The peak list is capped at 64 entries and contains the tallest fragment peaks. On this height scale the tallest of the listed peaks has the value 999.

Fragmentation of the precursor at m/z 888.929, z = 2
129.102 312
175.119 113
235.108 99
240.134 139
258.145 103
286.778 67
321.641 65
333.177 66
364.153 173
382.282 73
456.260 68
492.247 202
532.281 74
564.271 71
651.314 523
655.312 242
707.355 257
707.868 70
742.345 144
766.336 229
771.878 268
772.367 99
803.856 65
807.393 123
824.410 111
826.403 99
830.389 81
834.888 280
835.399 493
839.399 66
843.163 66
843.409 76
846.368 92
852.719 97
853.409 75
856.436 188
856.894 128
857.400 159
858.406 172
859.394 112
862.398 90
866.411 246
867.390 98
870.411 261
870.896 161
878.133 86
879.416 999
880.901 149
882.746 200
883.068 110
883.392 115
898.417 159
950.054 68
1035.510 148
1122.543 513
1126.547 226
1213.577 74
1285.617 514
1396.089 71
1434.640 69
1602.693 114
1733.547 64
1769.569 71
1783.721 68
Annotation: 879.42 = y7, 651.31 = y5, 1285.62 = y11, 1122.54 = y10, 771.88 = y13++, 707.36 = y12++, 655.31 = b5, 766.34 = y6, 1126.55 = b10, 492.25 = b4, 364.15 = b3, 898.42 = b8, 1035.51 = y9, 742.35 = b6, 240.13 = internal EK-H2O, 807.39 = y14++, 175.12 = y1, 258.15 = internal EK, 235.11 = b2, 862.40 = y7-NH3, 1213.58 = b11, 564.27 = y4
First choice: YAEKYSGVLDSPYER [99%]
Mods: none
Calculated monoisotopic mass: 1775.8366 Da
Backbone bonds with an ion: 11 of 14
Observed mass: 1775.843 Da

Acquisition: Sample details: run type: standard. Fragmentation was carried out by HCD. These are synthetic peptides, not a digest.